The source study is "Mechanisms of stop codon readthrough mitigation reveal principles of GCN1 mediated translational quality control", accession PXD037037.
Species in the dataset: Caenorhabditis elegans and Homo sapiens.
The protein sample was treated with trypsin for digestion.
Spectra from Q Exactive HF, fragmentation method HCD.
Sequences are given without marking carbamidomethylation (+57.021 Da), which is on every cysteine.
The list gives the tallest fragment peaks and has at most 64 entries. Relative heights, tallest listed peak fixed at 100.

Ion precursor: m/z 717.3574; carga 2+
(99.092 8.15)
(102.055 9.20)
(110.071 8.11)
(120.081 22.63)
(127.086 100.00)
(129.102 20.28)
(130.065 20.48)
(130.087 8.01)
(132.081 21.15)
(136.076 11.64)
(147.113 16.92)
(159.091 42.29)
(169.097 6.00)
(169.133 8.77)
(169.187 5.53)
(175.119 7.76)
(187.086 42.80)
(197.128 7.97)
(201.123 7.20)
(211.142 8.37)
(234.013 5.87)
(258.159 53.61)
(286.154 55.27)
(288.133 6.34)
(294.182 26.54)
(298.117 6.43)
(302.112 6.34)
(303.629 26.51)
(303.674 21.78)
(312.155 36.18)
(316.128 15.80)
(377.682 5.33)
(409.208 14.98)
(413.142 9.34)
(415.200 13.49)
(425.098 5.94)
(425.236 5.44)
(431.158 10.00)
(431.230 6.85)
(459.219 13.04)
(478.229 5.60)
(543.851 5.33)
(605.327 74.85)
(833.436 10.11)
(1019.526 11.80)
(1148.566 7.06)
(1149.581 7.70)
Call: VWEWDIPVDFK (0.99)
Modified residues: none
Precursor mass error: -1.7 ppm
Share of listed intensity explained: 57%
Cleavages seen: 7 of 10
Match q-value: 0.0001
Protein: Pre-mRNA-processing factor 17 (CDC40, O60508)
Organism: Homo sapiens
Measured neutral mass: 1432.700 Da
Fragment assignments: y(1) = 147.113; y(2) = 294.182; y(3) = 409.208; y(5) = 605.327; y(7) = 833.436; y(8) = 1019.526; y(9) = 1148.566; b(2) = 286.154; b(3) = 415.200; y(1)-H2O = 129.102; y(1)-NH3 = 130.087; a(2) = 258.159; internal PV-CO = 169.133; internal PV = 197.128; internal WE-CO = 288.133; internal WE-H2O = 298.117; internal WD = 302.112; internal PVD = 312.155; internal WE = 316.128; internal EWD = 431.158; Imm-E = 102.055; Imm-F = 120.081; Imm-W = 159.091